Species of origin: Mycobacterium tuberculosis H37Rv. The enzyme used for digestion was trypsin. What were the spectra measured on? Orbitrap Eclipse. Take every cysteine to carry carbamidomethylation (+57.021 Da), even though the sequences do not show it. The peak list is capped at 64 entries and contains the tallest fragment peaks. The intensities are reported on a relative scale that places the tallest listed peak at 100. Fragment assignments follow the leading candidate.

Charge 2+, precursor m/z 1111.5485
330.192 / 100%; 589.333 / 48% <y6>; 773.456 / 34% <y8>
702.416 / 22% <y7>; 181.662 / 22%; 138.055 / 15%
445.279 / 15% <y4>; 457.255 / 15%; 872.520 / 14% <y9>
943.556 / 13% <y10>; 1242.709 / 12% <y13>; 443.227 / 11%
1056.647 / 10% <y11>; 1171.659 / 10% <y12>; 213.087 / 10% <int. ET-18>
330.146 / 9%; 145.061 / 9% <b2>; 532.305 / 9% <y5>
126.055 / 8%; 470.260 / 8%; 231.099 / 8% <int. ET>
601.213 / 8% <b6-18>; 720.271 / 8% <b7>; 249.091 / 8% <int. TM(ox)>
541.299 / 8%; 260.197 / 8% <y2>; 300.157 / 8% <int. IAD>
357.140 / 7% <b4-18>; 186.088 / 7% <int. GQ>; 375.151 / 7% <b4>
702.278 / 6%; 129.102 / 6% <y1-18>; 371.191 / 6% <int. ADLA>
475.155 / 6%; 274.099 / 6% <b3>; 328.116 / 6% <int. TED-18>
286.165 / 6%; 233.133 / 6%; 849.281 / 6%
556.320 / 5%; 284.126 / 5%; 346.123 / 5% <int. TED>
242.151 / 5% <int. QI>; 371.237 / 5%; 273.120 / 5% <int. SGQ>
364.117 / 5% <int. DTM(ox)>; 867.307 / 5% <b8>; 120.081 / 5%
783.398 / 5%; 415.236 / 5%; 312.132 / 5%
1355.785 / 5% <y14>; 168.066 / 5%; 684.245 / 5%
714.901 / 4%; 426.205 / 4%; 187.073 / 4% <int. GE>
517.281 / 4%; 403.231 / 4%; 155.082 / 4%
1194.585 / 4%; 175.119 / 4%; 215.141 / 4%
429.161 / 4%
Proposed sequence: SGETEDTM(ox)IADLAVAIGSGQIK (0.99)
Modifications: oxidation on M8; Calculated mass: 2221.0784 Da; Precursor mass error: +1.8 ppm; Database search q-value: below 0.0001; Protein match: Enolase (eno, P9WNL1); Taxon: Mycobacterium tuberculosis; Order taken from the database: S1-G2, E5-T7, G19-Q20, I21-K22